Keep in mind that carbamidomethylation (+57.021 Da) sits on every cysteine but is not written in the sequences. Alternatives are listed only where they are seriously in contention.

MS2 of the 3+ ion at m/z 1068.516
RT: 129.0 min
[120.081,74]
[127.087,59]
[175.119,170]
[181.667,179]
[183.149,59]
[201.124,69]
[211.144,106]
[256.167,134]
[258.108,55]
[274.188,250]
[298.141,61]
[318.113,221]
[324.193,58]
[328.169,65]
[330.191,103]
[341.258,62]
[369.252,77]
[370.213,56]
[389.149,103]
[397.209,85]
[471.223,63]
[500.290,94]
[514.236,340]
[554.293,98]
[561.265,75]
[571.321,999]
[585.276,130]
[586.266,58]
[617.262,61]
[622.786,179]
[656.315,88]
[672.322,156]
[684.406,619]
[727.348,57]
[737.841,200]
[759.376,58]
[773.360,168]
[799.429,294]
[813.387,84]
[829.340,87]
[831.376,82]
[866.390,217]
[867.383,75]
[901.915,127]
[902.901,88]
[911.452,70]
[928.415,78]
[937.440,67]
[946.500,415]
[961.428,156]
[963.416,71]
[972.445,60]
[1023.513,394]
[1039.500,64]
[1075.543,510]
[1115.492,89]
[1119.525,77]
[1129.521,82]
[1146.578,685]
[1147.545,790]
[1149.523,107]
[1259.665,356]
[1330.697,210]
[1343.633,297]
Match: VGVIMGSDSDWPVMADAAAALAEFDIPAEVR - confident
Chemical formula: C141H219N35O46S2 | Calculated mass: 3202.5315 Da | Share of listed intensity explained: 60% | Backbone bonds with an ion: 16 of 30 | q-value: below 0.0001 | From protein: N5-carboxyaminoimidazole ribonucleotide mutase (purE, P9WHM1) | Species: Mycobacterium tuberculosis | Order not fixed by the main ion series: V1-V3, G6-D8, S9-D10, W11-V13, M14-A19, P27-E29
Ion assignments: 120.081 = immonium F | 175.119 = y1 | 183.149 = internal-IP-CO | 211.144 = internal-IP | 256.167 = b3 | 258.108 = internal-ADA | 274.188 = y2 | 298.141 = internal-PAE | 318.113 = internal-MAD | 328.169 = internal-PVM | 341.258 = a4 | 369.252 = b4 | 389.149 = internal-SDW | 397.209 = internal-DIPA | 500.290 = b5 | 514.236 = internal-PVMAD | 554.293 = y5-NH3 | 571.321 = y5 | 684.406 = y6 | 759.376 = b8 | 799.429 = y7 | 946.500 = y8 | 961.428 = b10 | 1075.543 = y9 | 1146.578 = y10 | 1259.665 = y11 | 1330.697 = y12 | 1343.633 = b13

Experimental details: The sample was obtained from Mycobacterium tuberculosis H37Rv. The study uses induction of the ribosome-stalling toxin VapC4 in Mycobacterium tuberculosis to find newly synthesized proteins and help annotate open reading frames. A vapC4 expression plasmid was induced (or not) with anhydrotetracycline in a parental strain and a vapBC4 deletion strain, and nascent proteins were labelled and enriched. Enzyme: trypsin. Instrument for these spectra: Orbitrap Eclipse.